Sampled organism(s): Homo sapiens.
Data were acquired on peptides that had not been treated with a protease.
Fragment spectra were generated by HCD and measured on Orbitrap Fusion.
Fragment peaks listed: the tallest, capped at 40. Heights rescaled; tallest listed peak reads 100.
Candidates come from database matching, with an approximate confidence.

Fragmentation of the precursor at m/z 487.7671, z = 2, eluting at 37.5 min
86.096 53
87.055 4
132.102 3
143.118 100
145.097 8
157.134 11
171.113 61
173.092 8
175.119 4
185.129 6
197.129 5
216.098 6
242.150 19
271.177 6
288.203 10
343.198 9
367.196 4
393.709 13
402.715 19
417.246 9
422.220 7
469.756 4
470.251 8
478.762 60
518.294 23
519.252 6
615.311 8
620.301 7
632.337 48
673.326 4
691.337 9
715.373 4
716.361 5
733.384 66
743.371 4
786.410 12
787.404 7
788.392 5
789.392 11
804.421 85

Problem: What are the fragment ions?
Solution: a2 (143.118), y7 (804.421), y6 (733.384), b2 (171.113), precursor-H2O++ (478.762), L/I immonium (86.096), y5 (632.337), y4 (518.294), y7++ (402.715), b3 (242.150), y7-H2O++ (393.709), y7-H2O (786.410), internal LA-CO (157.134), y2 (288.203), b4 (343.198), y3 (417.246), y5-NH3 (615.311), internal AT (173.092), internal AT-CO (145.097), b8++ (422.220), y2-NH3 (271.177), internal TN (216.098), internal LA (185.129), y6-NH3 (716.361), y6++ (367.196), N immonium (87.055), y6-H2O (715.373), y1 (132.102)

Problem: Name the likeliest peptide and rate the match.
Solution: GLATNTERL
Certainty: 99%